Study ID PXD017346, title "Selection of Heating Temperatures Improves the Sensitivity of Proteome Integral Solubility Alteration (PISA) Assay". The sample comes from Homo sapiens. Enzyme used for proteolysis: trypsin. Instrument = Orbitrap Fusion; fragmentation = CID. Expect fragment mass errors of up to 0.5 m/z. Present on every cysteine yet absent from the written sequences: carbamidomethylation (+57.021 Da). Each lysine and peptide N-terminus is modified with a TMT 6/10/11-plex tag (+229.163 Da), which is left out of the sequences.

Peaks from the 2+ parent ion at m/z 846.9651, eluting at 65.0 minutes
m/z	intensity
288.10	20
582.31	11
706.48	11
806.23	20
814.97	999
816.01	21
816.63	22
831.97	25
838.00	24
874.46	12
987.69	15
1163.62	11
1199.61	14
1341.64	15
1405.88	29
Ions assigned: 706.48 is b4; 838.00 is p-H2O 2+; 1163.62 is b8; 1405.88 is b10
Candidate sequences:
1) SIM[+15.9949]ELMNVLELR: 90%
Calculated monoisotopic mass: 1691.9153 Da; Mass error: +0.2 ppm; Share of listed intensity explained: 6%; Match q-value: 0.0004; From protein: Structural maintenance of chromosomes protein 3 (SMC3, Q9UQE7); Position in protein: 1013-1024; Stretches of unproven order: S1-E4, L5-V8, L9-E10, L11-R12